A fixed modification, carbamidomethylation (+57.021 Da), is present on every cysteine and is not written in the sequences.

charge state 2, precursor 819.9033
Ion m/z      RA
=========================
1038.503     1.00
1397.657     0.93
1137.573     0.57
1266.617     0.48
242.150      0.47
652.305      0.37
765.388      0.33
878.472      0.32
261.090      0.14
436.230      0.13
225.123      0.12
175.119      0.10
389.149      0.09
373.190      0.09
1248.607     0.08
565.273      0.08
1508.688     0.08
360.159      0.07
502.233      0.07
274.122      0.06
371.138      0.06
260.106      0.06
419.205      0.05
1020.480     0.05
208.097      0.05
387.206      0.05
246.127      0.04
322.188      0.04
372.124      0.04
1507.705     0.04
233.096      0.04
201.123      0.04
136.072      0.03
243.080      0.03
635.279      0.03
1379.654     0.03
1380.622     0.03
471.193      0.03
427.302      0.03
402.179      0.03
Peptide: LQMEVCLLSENFR [almost certain, 99%]
Theoretical neutral mass: 1637.7905 Da | Error: +0.9 ppm | Bond coverage: 11 of 12 | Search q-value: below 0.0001 | Residues whose order the peaks leave open: L1-Q2
What each peak is:
  175.119 y1 +R
  322.188 y2 +F
  436.230 y3 +N
  565.273 y4 +E
  652.305 y5 +S
  765.388 y6 +L
  878.472 y7 +L
  1038.503 y8 +C
  1137.573 y9 +V
  1266.617 y10 +E
  1397.657 y11 +M
  242.150 b2 +LQ
  373.190 b3 +M
  502.233 b4 +E
  419.205 y3-NH3
  635.279 y5-NH3
  1248.607 y10-H2O
  1379.654 y11-H2O
  1380.622 y11-NH3
  1507.705 y12-H2O
  1508.688 y12-NH3
  225.123 b2-NH3
  201.123 internal-LS
  233.096 internal-ME-CO
  243.080 internal-ME-H2O
  246.127 internal-CL-CO
  260.106 internal-QM
  261.090 internal-ME
  274.122 internal-CL
  360.159 internal-MEV
  371.138 internal-QME-H2O
  387.206 internal-CLL
  389.149 internal-QME

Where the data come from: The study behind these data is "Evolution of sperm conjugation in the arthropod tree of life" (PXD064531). Conditions of this sample: organism: Cuerna striata; material: spermatostyles (pooled from several males); extract: SDS-PAGE gel slice, in-gel tryptic digest; fraction: gel slice 2. Proteins were digested with trypsin. The mass spectrometer was Orbitrap Fusion Lumos.